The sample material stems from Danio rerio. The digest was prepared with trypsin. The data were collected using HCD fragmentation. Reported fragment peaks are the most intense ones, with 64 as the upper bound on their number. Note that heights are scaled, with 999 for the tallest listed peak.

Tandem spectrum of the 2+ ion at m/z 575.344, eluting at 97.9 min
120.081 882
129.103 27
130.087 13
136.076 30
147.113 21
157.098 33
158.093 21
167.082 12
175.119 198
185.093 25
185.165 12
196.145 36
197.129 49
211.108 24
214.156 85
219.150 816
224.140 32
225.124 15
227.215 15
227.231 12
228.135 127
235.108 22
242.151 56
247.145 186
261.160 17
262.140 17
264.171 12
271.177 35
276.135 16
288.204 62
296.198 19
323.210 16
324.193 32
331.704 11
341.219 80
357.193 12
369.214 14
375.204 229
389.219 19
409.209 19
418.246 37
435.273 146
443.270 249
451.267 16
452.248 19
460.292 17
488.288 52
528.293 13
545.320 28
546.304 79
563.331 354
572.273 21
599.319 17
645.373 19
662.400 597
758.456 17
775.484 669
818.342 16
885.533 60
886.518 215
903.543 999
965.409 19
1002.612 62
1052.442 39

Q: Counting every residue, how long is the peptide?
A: It has 9 residues.

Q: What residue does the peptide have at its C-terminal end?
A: Arginine [R].

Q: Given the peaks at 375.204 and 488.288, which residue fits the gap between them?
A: The spacing comes out at 113.084. That corresponds to leucine or isoleucine (L/I), residue mass 113.084.

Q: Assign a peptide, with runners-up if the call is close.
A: FVQLVQFLR
Confidence in the match: 99%
Not ruled out: none in contention

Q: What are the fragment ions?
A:
F immonium	120.081
y1-NH3	158.093
y1	175.119
QL-CO internal	214.156
a2	219.150
VQ internal	228.135
QL internal	242.151
b2	247.145
FL internal	261.160
y2-NH3	271.177
QF internal	276.135
y2	288.204
y5 2+	331.704
VQL internal	341.219
b3-H2O	357.193
b3	375.204
QFL internal	389.219
y3-NH3	418.246
y3	435.273
a4	460.292
b4	488.288
y4-H2O	545.320
y4-NH3	546.304
y4	563.331
y5-NH3	645.373
y5	662.400
y6-NH3	758.456
y6	775.484
y7-NH3	886.518
y7	903.543
y8	1002.612

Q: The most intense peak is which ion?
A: m/z 903.543 is assigned as y7, that is, the last 7 residues (QLVQFLR), charge 1+.

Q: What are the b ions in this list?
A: b2, b3 and b4.

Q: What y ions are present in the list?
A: y1, y2, y3, y4, y5, y6, y7 and y8.

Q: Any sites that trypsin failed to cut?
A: The peptide contains none.